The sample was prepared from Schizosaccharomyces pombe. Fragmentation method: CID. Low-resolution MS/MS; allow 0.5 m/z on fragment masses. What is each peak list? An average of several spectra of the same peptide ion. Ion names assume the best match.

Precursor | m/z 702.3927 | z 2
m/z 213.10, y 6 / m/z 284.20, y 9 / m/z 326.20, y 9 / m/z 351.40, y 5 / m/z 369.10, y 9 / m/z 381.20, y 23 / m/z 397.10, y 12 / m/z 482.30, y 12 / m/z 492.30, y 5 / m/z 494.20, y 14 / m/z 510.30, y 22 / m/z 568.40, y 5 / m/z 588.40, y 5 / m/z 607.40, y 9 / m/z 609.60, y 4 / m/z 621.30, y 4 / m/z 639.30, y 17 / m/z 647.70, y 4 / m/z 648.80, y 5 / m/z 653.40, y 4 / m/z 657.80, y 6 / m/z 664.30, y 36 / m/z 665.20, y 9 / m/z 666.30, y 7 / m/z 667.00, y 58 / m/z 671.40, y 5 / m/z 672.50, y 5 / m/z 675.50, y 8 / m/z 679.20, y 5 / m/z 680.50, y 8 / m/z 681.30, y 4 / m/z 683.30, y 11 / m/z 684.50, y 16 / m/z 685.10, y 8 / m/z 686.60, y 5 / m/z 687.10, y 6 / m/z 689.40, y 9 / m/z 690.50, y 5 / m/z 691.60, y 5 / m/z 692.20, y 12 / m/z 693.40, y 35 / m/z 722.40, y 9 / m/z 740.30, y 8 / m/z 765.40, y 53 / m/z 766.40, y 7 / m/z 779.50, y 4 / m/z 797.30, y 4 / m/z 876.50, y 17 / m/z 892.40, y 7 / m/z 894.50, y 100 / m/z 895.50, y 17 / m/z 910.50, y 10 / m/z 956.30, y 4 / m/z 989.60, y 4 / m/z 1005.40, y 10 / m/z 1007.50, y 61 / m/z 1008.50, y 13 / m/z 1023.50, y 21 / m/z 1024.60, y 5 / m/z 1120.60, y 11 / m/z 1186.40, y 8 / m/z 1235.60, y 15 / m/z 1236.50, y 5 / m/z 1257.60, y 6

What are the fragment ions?
y3 (381.20), y4 (494.20), y5 (607.40), y6 (664.30), y7 (765.40), y8 (894.50), y9 (1007.50), y10 (1120.60), y11 (1235.60), y12^2 (667.00), b3 (284.20), b4 (397.10), b5 (510.30), b6 (639.30), b7 (740.30), b8 (797.30), b9 (910.50), b10 (1023.50), b12 (1257.60), y8-H2O (876.50), y9-H2O (989.60), y12-H2O^2 (657.80), b5-H2O (492.30), b6-H2O (621.30), b7-H2O (722.40), b9-H2O (892.40), a4 (369.10), a5 (482.30), p-H2O^2 (693.40), y6 13C (665.20), y7 13C (766.40), y8 13C (895.50), y9 13C (1008.50), b10 13C (1024.60), y11 13C (1236.50)

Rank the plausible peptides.
APDLLETGLIYAK (very strong, 99%)

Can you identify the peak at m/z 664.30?
m/z 664.30 = y6; the last 6 residues (GLIYAK), charge 1+.

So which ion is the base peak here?
Ion y8 is the peak at m/z 894.50: the last 8 residues (ETGLIYAK), charge 1+.

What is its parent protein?
Uncharacterized protein C16C9.01c (SPAC16C9.01c, Q09839), residues 117 to 129.